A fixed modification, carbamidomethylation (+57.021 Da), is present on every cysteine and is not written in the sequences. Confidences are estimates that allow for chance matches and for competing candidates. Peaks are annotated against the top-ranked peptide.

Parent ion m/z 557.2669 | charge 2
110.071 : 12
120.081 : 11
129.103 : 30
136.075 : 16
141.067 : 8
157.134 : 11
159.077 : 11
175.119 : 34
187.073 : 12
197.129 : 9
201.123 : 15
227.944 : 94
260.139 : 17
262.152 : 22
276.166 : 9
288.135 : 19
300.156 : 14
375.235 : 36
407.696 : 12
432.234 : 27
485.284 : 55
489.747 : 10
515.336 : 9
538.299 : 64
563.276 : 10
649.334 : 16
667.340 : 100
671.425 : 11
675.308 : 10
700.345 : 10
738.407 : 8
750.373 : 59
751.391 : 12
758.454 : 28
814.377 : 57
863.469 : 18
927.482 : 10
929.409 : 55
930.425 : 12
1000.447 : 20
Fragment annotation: 175.119 [y(1)] | 262.152 [y(2)] | 375.235 [y(3)] | 538.299 [y(4)] | 667.340 [y(5)] | 814.377 [y(6)] | 407.696 [y(6)(2+)] | 187.073 [b(2)] | 300.156 [b(3)] | 649.334 [y(5)-H2O] | 863.469 [y(7)-CH4SO] | 159.077 [a(2)] | 136.075 [immonium Y]
Sequence: ADLM(+15.99)EYLSR (99%)
PTMs: oxidation on M4
Formula: C47H76N12O17S
Mass error: +1.8 ppm
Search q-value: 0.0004
From protein: Cytochrome b-c1 complex subunit 1, mitochondrial (LOC101719627, G5AVL7)
Location: 214-222
Species: Heterocephalus glaber
Observed mass: 1112.519 Da
Order not shown by the fragments: A1-D2

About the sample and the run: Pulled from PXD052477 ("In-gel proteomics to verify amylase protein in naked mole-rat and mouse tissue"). Species in the dataset: Mus musculus and Heterocephalus glaber. Sample details: extract: in-gel tryptic digest. Protein digestion was performed with trypsin. Peptides were fragmented with HCD and the spectra were recorded on Orbitrap Exploris 480.